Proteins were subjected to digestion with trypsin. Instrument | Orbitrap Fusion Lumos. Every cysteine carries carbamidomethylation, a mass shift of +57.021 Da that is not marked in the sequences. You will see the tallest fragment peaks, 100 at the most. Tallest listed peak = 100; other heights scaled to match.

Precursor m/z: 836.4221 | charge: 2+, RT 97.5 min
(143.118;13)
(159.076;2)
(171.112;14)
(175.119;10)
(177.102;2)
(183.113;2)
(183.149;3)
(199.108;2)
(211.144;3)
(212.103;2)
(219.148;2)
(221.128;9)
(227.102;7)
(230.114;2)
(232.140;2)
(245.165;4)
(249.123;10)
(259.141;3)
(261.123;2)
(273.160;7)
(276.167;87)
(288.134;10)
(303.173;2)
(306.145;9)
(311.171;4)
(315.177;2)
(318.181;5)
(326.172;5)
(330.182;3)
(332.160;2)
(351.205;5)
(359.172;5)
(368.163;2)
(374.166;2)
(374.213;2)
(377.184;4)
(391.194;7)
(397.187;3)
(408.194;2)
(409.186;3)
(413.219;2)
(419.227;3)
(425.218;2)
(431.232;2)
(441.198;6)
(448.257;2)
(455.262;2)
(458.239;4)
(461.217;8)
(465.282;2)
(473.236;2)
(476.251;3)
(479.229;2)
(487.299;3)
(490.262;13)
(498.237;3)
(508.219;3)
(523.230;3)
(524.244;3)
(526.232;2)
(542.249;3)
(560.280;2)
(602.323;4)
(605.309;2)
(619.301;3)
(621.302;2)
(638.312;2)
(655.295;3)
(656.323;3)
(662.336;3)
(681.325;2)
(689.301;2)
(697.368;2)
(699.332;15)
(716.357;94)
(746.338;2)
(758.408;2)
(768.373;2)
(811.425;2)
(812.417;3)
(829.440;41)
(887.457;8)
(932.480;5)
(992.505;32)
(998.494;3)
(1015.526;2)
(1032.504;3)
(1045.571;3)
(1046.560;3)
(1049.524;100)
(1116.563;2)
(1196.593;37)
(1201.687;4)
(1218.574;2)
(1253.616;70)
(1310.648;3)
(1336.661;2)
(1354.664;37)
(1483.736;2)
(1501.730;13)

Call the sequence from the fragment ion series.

Converting the precursor at m/z 836.4221 (2+) to neutral mass gives 1670.830 Da.

y ladder from the C-terminus, baseline water + proton = 19.018:
y1 175.119: +156.101 = R
y2 276.167: +101.048 = T
y3 391.194: +115.027 = D
y4 490.262: +99.068 = V
y5 619.301: +129.039 = E
y6 716.357: +97.056 = P
y7 829.440: +113.083 = L/I
y8 992.505: +163.065 = Y
y9 1049.524: +57.019 = G
y10 1196.593: +147.069 = F
y11 1253.616: +57.023 = G
y12 1354.664: +101.048 = T
y13 1501.730: +147.066 = F
Interval from the last y ion to the full peptide (MH+): 170.11 = possibly A + V, or G + L/I (order not shown)

b ladder from the N-terminus, baseline proton = 1.007:
b2 171.112: +170.105 = possibly A + V, or G + L/I (order not shown)
b3 318.181: +147.069 = F
b4 419.227: +101.046 = T
b5 476.251: +57.024 = G

What the steps support is {170.105}FTGFGYLPEVDTR; they leave the rest open. L = Leu or Ile.

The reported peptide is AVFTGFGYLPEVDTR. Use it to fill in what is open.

The gap of 170.105 is AV, calculated 170.106.
Peptide mass: 1670.830 Da (calculated).

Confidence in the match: firm, 99%
Fragment annotation: 143.118 (a2) | 159.076 (internal TG) | 171.112 (b2) | 175.119 (y1) | 183.149 (internal LP-CO) | 199.108 (internal PE-CO) | 211.144 (internal LP) | 221.128 (internal FT-CO) | 227.102 (internal PE) | 249.123 (internal FT) | 259.141 (y2-NH3) | 276.167 (y2) | 288.134 (internal FTG-H2O) | 306.145 (internal FTG) | 318.181 (b3) | 326.172 (internal PEV) | 368.163 (internal FGY) | 374.166 (y3-NH3) | 391.194 (y3) | 419.227 (b4) | 431.232 (internal GYLP) | 441.198 (internal PEVD) | 448.257 (a5) | 458.239 (b5-H2O) | 473.236 (y4-NH3) | 476.251 (b5) | 490.262 (y4) | 542.249 (internal PEVDT) | 605.309 (b6-H2O) | 619.301 (y5) | 662.336 (b7-H2O) | 699.332 (y6-NH3) | 716.357 (y6) | 811.425 (y7-H2O) | 812.417 (y7-NH3) | 829.440 (y7) | 992.505 (y8) | 1032.504 (y9-NH3) | 1049.524 (y9) | 1196.593 (y10) | 1253.616 (y11) | 1336.661 (y12-H2O) | 1354.664 (y12) | 1501.730 (y13)
Another precursor seems to contribute: GVVPLFGSEDECTTQGLDDLAQR (3+, m/z 836.40): 374.213 (y3) | 487.299 (y4) | 602.323 (y5) | 887.457 (y8) | 1116.563 (y10)